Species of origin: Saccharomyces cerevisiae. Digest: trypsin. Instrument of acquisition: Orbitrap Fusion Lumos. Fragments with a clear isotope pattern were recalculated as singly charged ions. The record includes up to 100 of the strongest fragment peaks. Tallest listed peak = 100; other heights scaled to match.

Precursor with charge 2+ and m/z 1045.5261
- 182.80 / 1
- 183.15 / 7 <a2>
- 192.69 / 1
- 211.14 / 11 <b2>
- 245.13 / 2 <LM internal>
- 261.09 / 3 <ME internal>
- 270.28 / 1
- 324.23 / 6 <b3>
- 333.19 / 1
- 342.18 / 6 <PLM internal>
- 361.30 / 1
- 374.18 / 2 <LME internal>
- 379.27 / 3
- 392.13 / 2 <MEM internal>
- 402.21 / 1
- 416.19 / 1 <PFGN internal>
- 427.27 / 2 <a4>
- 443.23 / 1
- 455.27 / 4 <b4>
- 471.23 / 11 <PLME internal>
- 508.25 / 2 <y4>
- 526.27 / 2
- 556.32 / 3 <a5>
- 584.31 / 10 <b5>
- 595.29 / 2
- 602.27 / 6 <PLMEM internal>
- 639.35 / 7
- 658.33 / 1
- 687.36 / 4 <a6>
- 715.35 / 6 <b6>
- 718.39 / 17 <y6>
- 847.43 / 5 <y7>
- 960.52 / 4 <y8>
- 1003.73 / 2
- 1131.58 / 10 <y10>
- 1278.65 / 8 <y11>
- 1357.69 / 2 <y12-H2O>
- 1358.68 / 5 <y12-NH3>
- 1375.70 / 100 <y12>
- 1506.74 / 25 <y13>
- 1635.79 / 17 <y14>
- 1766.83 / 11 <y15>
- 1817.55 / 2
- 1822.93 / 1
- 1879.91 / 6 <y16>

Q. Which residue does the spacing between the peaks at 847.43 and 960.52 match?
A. With a residue mass of 113.08, leucine or isoleucine (L/I) matches the gap of 113.09.

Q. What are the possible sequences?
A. LPLMEMPFGNIEPLGFER [very strong, 99%]

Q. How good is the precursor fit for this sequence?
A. theoretical_mz=1045.5261; error=0.0 ppm.

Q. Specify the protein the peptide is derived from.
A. SIT4-associating protein SAP190 (SAP190, P36123), residues 463 to 480.